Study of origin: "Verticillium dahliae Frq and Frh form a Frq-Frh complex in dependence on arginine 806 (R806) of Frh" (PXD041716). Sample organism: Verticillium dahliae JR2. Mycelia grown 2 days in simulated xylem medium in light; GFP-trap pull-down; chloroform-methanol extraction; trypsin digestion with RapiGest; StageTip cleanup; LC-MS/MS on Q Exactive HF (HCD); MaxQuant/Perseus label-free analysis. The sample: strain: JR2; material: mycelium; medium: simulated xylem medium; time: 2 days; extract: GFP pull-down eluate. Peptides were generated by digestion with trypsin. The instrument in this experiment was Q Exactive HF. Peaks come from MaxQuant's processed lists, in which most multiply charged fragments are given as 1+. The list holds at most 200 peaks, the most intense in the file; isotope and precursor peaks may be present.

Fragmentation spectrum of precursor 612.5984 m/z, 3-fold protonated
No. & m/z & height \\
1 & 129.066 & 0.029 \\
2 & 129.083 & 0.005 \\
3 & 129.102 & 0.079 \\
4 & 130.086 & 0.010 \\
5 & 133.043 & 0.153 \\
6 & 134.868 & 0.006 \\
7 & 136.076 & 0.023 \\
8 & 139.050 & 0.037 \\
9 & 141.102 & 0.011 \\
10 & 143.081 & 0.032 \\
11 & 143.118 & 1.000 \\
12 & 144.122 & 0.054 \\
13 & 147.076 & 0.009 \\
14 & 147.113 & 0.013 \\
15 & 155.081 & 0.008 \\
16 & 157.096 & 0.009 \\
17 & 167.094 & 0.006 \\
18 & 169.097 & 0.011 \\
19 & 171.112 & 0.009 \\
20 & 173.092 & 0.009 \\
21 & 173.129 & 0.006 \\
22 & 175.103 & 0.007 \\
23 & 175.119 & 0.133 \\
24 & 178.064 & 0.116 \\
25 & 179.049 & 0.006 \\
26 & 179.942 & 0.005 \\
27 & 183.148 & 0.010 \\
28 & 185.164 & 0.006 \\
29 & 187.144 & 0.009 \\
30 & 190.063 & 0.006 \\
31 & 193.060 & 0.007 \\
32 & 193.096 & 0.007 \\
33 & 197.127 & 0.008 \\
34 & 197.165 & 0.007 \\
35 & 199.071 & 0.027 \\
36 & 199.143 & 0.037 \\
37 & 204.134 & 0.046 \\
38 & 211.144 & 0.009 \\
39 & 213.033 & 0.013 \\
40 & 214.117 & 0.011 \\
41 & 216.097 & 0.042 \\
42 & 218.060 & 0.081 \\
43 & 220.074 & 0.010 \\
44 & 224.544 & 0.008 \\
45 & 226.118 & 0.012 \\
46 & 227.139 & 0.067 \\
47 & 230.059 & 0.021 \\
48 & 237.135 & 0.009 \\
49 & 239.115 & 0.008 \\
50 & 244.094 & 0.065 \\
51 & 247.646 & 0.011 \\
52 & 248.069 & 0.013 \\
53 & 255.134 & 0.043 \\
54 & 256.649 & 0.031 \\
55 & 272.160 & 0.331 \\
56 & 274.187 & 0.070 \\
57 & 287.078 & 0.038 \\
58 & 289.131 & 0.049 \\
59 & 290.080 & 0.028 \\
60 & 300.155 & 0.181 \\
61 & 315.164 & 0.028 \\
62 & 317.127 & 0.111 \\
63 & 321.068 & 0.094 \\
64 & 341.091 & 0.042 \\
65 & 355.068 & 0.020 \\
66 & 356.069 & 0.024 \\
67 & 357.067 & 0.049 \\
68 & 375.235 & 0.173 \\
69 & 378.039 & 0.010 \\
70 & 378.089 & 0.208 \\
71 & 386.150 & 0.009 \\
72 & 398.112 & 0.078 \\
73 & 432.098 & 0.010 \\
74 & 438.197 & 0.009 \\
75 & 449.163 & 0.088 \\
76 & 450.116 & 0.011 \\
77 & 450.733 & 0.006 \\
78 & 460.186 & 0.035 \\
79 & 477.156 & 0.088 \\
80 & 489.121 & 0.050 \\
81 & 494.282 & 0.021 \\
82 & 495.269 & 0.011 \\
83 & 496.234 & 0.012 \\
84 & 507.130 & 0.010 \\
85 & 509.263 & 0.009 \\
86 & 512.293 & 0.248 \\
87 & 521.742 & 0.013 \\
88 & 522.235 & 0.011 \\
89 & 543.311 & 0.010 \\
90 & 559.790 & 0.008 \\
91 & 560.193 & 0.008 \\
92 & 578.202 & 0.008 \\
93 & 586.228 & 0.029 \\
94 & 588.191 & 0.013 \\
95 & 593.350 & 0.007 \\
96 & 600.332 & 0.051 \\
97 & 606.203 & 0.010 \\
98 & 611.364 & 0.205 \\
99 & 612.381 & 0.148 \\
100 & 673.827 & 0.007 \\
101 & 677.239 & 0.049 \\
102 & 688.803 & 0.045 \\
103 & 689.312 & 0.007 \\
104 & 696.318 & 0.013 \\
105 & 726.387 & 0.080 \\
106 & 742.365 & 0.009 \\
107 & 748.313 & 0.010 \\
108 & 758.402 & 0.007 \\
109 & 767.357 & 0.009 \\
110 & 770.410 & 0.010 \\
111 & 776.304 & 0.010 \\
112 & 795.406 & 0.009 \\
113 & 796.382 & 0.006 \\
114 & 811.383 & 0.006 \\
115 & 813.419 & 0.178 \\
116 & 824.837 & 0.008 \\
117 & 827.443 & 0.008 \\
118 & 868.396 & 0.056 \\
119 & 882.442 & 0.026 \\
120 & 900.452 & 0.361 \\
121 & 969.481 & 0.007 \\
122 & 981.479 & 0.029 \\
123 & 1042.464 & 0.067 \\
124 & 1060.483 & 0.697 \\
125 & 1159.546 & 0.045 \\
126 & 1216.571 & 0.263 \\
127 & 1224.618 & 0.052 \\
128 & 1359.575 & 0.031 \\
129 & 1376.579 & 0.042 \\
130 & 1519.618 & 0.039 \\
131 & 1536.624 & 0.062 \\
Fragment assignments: 143.118 a1 | 1060.483 y9 | 900.452 y8 | 272.160 a2 | 1216.571 y11 | 512.293 y4 | 378.089 int. C[+57.0215]C[+57.0215]G | 300.155 b2 | 813.419 y7 | 375.235 y3 | 133.043 immonium C(cam) | 175.119 y1 | 317.127 int. C[+57.0215]GV | 321.068 int. C[+57.0215]C[+57.0215] | 477.156 int. C[+57.0215]C[+57.0215]GV | 218.060 int. C[+57.0215]G | 726.387 y6 | 129.102 int. GV-CO | 274.187 y2 | 1042.464 y9-H2O | 1536.624 y13 | 144.122 a1 M+1 | 677.239 b5 | 1159.546 y10 | 688.803 y12++ | 1519.618 y13-NH3 | 460.186 b3 | 1359.575 y12-NH3 | 256.649 y4++ | 290.080 int. EC[+57.0215] | 882.442 y8-H2O | 494.282 y4-H2O | 230.059 int. C[+57.0215]S-H2O | 521.742 y9-H2O++ | 248.069 int. C[+57.0215]S | 522.235 y9-NH3++ | 495.269 y4-NH3 | 247.646 y4-H2O++ | 748.313 a6 | 776.304 b6 | 220.074 int. C[+57.0215]S-CO | 507.130 int. EC[+57.0215]C[+57.0215]G | 171.112 b1 | 237.135 int. VH | 795.406 y7-H2O | 157.096 int. GV | 239.115 int. HT | 593.350 y5-H2O | 450.733 y8++ | 190.063 int. C[+57.0215]G-CO | 129.083 y2-NH3++
Interpretation: [+57.0215]-IEC[+57.0215]C[+57.0215]GVC[+57.0215]SSDVHTVR
Match confidence: 70%
Competing matches: something else 30%
Precursor neutral mass: 1834.773 Da